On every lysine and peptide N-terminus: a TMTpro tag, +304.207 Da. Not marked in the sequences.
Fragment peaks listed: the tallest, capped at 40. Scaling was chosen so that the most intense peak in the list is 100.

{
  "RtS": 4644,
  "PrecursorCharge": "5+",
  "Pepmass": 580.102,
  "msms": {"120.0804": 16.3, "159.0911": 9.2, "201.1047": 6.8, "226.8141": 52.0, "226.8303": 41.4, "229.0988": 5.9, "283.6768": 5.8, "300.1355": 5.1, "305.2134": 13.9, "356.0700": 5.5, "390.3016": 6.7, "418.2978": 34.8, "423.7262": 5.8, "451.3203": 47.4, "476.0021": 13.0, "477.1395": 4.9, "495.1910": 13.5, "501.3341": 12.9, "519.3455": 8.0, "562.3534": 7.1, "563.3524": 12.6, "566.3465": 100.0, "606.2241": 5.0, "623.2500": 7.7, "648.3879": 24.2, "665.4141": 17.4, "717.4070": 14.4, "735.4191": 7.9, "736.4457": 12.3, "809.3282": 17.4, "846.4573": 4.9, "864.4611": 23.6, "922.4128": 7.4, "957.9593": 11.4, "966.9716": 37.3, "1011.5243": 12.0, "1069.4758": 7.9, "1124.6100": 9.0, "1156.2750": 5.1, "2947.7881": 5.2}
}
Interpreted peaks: 451.32 = y1, 566.35 = y2, 283.68 = y2 2+, 665.41 = y3, 736.45 = y4, 418.30 = b1, 519.35 = b2, 648.39 = b3, 735.42 = b4, 864.46 = b5, 1011.52 = b6, 1124.61 = b7, 966.97 = b13 2+, 501.33 = b2-H2O, 717.41 = b4-H2O, 846.46 = b5-H2O, 957.96 = b13-H2O 2+, 390.30 = a1, 201.10 = int(PM-CO), 229.10 = int(PM), 300.14 = int(PMA), 495.19 = int(HNQD), 120.08 = F immonium, 159.09 = W immonium, 305.21 = whole tag
Candidate: ITESEFLWQHNQDPMAVDK
Match confidence: 0.99
PTMs: only the fixed ones
Elemental formula: C117[13C]14H200N28[15N]4O39S
Theoretical neutral mass: 2895.4722 Da
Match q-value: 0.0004
Neutral mass: 2895.474 Da

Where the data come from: The protein sample was treated with trypsin for digestion. For these measurements the instrument was Orbitrap Fusion Lumos.